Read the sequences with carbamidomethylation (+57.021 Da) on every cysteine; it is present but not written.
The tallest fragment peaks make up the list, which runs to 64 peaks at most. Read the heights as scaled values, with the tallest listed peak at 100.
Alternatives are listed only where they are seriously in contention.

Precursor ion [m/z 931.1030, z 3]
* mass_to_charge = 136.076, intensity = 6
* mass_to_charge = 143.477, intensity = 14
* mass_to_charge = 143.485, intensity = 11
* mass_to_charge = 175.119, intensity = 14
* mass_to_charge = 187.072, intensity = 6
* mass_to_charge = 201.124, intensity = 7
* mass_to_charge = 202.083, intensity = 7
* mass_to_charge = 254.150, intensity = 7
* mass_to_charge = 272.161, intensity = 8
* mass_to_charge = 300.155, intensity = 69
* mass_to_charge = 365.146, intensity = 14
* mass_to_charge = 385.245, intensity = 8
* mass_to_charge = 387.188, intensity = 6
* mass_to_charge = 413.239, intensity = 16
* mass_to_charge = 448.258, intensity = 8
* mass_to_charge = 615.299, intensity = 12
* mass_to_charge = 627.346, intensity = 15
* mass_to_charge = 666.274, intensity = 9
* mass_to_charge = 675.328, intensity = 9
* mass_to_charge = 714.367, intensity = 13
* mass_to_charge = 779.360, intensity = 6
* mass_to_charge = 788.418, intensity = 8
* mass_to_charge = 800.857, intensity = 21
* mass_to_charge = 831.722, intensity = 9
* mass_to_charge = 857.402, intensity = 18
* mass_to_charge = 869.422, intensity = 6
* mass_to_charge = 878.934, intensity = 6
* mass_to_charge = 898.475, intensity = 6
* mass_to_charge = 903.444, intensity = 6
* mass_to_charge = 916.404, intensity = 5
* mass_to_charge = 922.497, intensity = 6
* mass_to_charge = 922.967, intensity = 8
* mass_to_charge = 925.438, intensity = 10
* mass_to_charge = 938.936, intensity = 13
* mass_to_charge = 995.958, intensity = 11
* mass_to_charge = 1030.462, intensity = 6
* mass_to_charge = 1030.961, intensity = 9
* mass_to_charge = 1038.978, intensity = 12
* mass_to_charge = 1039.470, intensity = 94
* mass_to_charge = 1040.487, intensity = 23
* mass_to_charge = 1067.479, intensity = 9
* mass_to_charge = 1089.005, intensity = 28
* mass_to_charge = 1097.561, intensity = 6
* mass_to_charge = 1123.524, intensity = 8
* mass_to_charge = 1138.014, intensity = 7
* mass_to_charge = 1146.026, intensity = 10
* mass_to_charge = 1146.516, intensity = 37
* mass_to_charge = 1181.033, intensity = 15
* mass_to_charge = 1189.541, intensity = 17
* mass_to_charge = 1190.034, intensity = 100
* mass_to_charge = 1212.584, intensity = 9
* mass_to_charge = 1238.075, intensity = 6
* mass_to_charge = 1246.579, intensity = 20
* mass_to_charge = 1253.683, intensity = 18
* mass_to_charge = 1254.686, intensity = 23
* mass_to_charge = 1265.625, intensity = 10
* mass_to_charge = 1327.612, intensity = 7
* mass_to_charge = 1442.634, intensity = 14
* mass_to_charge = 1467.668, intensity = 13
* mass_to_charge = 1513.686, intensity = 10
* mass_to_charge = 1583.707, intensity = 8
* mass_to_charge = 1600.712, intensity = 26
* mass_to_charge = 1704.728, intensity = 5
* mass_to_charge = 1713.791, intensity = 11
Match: ADLLSDVSNYISADDTAHDLKDANID
Confidence: firm, 99%
Other possibilities: none
Formula: C117H183N31O48 | Precursor mass error: +1.4 ppm | Matched intensity: 72% | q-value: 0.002 | Source protein: Condensin complex subunit dpy-26 (dpy-26, G5EGE9) | Measured neutral mass: 2790.287 Da
Peak assignments: y22++ 1190.034, y19++ 1039.470, b3 300.155, y21++ 1146.516, y20++ 1089.005, y15 1600.712, y9 1040.487, y15++ 800.857, y23++ 1246.579, y16++ 857.402, b4 413.239, y22-H2O++ 1181.033, y13 1442.634, int. SNY 365.146, b7 714.367, y17++ 938.936, b6 615.299, y16 1713.791, y18++ 995.958, y14 1513.686, parent-NH3+++ 925.438, y19-NH3++ 1030.961, y6 675.328, y11 1212.584, a3 272.161, a4 385.245, y7 788.418, y21-NH3++ 1138.014, y12 1327.612, int. SN 202.083, int. LS 201.124, imm(Y) 136.076, y19-H2O++ 1030.462, int. ISAD 387.188, y23-NH3++ 1238.075, y8 903.444, b2 187.072

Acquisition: Origin (species): Caenorhabditis elegans. Digestion of the proteins employed trypsin. Recorded on Orbitrap Ascend.